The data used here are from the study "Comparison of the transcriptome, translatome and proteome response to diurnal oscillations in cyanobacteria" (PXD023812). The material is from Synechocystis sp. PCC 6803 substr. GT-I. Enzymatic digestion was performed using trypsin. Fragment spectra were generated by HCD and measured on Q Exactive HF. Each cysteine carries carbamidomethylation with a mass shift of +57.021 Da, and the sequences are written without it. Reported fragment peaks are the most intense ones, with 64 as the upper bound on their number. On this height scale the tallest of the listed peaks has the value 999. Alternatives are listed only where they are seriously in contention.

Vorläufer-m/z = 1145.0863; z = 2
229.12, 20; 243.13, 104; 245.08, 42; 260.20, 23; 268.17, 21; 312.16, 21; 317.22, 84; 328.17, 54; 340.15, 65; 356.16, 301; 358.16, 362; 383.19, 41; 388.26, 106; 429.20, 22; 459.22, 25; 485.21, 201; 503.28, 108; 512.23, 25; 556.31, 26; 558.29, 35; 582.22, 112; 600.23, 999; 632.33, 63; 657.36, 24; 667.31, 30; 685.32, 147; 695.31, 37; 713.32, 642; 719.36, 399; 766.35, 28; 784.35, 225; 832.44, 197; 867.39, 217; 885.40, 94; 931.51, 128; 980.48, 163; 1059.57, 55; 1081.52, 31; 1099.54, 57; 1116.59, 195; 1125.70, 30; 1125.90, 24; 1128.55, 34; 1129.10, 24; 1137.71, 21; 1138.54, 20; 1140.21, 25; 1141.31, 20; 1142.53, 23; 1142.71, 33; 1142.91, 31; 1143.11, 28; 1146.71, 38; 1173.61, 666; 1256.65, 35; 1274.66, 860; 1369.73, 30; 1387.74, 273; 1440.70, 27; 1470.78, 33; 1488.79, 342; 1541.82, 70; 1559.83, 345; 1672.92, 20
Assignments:
internal DI: 229.12
internal LE: 243.13
internal ED: 245.08
y2: 260.20
y3: 317.22
internal LED-H2O: 340.15
b3-NH3: 356.16
internal LED: 358.16
y4: 388.26
internal EDIA: 429.20
b4-NH3: 485.21
y5: 503.28
b5-NH3: 600.23
y6: 632.33
b6-NH3: 713.32
y7: 719.36
b7-NH3: 784.35
y8: 832.44
b8-NH3: 885.40
y9: 931.51
y10: 1059.57
b10-NH3: 1099.54
y11: 1116.59
y12: 1173.61
y13-H2O: 1256.65
y13: 1274.66
y14-H2O: 1369.73
y14: 1387.74
b14-NH3: 1440.70
y15-H2O: 1470.78
y15: 1488.79
y16-H2O: 1541.82
y16: 1559.83
y17: 1672.92
Sequence: QMLEDIATLTGGQVISEDAGLK, probability 0.99
Precursor error: +0.5 ppm | Matched intensity: 84% | Backbone bonds with an ion: 16 of 21 | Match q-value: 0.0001 | From protein: Chaperonin GroEL 1 (groEL1, Q05972) | Position in protein: 286-307 | Protein's organism: Synechocystis sp. | Observed mass: 2288.158 Da | Stretches of unproven order: Q1-D5, L21-K22